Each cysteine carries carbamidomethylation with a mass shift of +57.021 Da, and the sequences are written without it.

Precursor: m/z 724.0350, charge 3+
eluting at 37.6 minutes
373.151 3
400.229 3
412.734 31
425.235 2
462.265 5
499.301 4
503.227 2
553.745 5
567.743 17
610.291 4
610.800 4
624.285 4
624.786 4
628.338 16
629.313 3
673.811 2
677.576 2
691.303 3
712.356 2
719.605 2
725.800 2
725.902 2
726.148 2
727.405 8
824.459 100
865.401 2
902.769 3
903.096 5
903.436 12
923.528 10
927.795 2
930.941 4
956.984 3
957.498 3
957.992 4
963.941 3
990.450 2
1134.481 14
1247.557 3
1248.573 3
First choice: AWEAGKFDNEVVPVEVPQR, strong
Modifications: none
Molecular formula: C98H148N26O30
Calculated mass: 2169.0855 Da
Precursor error: -1.1 ppm
Share of listed intensity explained: 63%
Backbone bonds with an ion: 7 of 18
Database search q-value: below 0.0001
Protein match: acetyl-CoA C-acetyltransferase (BB050_02977, A0AAC9GIZ6)
Protein positions: 189-207
Measured neutral mass: 2169.083 Da
Stretches of unproven order: A1-W2, E3-V11, P17-R19
Fragment assignments: 400.229 is y_3; 499.301 is y_4; 628.338 is y_5; 727.405 is y_6; 824.459 is y_7; 412.734 is y_7++; 923.528 is y_8; 462.265 is y_8++; 956.984 is y_17++; 1247.557 is b_11; 624.285 is b_11++; 673.811 is b_12++; 425.235 is internal EVVP; 624.786 is b_11++ iso1

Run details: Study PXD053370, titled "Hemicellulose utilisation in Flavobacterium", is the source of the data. organism=Flavobacterium sp. F52. The sample: material: whole cells; medium: minimal A medium with glucose. Proteins were cut into peptides with trypsin. MS/MS acquired on Orbitrap Fusion.